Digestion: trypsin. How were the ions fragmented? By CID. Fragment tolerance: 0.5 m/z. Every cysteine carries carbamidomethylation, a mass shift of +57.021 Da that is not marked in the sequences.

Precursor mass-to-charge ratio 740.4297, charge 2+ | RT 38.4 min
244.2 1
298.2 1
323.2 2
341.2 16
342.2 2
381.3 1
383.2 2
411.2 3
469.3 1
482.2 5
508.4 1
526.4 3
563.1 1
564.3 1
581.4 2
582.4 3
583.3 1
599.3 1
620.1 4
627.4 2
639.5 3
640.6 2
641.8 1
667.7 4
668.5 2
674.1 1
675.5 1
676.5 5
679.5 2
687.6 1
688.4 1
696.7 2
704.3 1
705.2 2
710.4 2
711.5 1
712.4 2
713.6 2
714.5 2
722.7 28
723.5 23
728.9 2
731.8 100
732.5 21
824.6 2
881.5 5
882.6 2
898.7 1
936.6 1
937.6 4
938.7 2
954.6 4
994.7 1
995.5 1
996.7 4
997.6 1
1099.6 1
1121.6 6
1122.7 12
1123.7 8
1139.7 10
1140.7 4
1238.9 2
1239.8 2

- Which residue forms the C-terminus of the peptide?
  Lysine [K].

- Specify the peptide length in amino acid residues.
  Peptide length = 13 residues.

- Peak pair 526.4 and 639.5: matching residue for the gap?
  The match is leucine or isoleucine (L/I): gap 113.1, residue mass 113.1.

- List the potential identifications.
  QINKDELIGKPPK (99%)

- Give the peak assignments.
  323.2 y3-H2O; 341.2 y3; 526.4 y5; 582.4 b5-NH3; 583.3 b5-NH3 M+1; 620.1 y11 2+; 639.5 y6; 676.5 y12 2+; 710.4 b6-H2O; 711.5 b6-H2O M+1; 731.8 parent-H2O 2+; 881.5 y8; 882.6 y8 M+1; 937.6 b8-NH3; 938.7 b8-NH3 M+1; 954.6 b8; 996.7 y9; 997.6 y9 M+1; 1121.6 b10-H2O; 1122.7 b10-NH3; 1123.7 b10-NH3 M+1; 1139.7 b10; 1140.7 b10 M+1; 1238.9 y11; 1239.8 y11 M+1

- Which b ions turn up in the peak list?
  b8 and b10.

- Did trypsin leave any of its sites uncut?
  missed=1; after K4.